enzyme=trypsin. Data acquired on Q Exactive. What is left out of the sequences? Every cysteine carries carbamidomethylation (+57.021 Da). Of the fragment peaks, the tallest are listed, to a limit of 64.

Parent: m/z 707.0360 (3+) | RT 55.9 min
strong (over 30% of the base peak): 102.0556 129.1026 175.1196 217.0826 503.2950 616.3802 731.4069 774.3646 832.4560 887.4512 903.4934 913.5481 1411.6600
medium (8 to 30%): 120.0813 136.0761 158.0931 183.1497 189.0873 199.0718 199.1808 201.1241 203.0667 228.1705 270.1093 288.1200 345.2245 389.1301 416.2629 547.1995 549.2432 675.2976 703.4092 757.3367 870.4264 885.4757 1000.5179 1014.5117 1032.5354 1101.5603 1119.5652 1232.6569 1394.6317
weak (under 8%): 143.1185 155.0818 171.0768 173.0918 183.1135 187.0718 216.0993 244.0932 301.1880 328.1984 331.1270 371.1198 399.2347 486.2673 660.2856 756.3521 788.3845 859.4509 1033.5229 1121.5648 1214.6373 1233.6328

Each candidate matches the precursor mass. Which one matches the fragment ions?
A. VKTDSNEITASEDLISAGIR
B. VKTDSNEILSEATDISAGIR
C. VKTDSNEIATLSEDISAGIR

B, that is, VKTDSNEILSEATDISAGIR. b and y ions matched to peaks: 9 for A, 14 for B and 10 for C.

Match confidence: 98%
Peak annotations: 102.0556 (imm E) | 155.0818 (int(AT-H2O)) | 158.0931 (y1-NH3+) | 173.0918 (int(AT)) | 175.1196 (y1+) | 183.1135 (int(LS-H2O)) | 189.0873 (int(TD-CO)) | 199.0718 (int(TD-H2O)) | 201.1241 (int(LS)) | 203.0667 (int(DS)) | 216.0993 (int(SAG)) | 217.0826 (int(TD)) | 228.1705 (b2+) | 244.0932 (int(NE)) | 270.1093 (int(SEA-H2O)) | 288.1200 (int(SEA)) | 328.1984 (y3-NH3+) | 331.1270 (int(SNE)) | 345.2245 (y3+) | 399.2347 (y4-NH3+) | 416.2629 (y4+) | 486.2673 (y5-NH3+) | 503.2950 (y5+) | 616.3802 (y6+) | 731.4069 (y7+) | 756.3521 (b7-H2O+) | 757.3367 (b7-NH3+) | 774.3646 (b7+) | 832.4560 (y8+) | 859.4509 (a8+) | 870.4264 (b8-NH3+) | 885.4757 (y9-H2O+) | 887.4512 (b8+) | 903.4934 (y9+) | 1032.5354 (y10+) | 1101.5603 (y11-H2O+) | 1119.5652 (y11+) | 1214.6373 (y12-H2O+) | 1232.6569 (y12+)